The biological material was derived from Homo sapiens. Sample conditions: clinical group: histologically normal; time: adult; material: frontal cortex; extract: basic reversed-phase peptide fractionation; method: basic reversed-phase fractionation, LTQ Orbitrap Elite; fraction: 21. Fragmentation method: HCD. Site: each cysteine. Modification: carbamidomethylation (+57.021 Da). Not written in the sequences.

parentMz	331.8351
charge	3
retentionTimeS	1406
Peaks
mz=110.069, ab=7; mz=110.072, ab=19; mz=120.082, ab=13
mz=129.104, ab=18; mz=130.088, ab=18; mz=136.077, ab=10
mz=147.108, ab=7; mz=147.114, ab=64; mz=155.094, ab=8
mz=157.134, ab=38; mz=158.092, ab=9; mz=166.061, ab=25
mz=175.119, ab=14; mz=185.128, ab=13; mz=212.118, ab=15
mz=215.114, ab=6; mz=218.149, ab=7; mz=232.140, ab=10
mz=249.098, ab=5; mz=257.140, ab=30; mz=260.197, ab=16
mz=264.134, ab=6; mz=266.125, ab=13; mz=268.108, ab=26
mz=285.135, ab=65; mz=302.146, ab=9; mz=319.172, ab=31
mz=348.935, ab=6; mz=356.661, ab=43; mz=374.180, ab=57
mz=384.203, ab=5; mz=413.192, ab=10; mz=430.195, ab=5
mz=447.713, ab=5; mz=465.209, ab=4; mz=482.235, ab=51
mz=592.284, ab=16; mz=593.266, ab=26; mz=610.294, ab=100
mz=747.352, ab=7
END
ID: VFHQYSGR
How sure: 99%
Mods: none | Formula: C45H64N14O12 | Calculated monoisotopic mass: 992.4828 Da | Share of listed intensity explained: 61% | Protein match: Protein S100-B (S100B, P04271) | Precursor neutral mass: 992.483 Da
Peak assignments: 610.294 (y5), 285.135 (int(FH)), 374.180 (y6++), 482.235 (y4), 319.172 (y3), 257.140 (int(FH-CO)), 593.266 (y5-NH3), 110.072 (Imm-H), 592.284 (y5-H2O), 175.119 (y1), 120.082 (Imm-F), 266.125 (int(HQ)), 232.140 (y2), 413.192 (int(FHQ)), 136.077 (Imm-Y), 302.146 (y3-NH3), 158.092 (y1-NH3), 747.352 (y6), 215.114 (y2-NH3), 384.203 (b3), 447.713 (y7++), 465.209 (y4-NH3)